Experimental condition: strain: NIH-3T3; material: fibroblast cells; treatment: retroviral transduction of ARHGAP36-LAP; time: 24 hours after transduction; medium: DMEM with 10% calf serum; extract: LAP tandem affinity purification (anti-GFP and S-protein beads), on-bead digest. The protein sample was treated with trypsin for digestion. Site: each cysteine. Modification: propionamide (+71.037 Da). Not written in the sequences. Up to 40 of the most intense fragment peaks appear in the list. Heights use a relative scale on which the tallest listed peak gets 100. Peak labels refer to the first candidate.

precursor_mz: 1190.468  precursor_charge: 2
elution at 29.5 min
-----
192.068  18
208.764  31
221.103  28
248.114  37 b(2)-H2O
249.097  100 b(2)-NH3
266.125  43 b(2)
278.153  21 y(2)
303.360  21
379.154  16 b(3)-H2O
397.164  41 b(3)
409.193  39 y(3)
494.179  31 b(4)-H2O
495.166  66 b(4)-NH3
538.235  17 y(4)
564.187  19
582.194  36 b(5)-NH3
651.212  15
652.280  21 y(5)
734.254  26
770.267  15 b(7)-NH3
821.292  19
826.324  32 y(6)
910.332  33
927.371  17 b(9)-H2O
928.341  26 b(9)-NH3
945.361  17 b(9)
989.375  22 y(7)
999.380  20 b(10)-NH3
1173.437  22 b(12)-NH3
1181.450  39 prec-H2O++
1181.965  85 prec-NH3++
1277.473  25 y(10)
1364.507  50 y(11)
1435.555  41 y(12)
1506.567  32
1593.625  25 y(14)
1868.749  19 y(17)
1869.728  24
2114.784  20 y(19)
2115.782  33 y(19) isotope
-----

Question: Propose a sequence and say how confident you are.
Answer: QHMDSSTSAASSSNYCNQ(deam)MMK
Probability correct: 0.95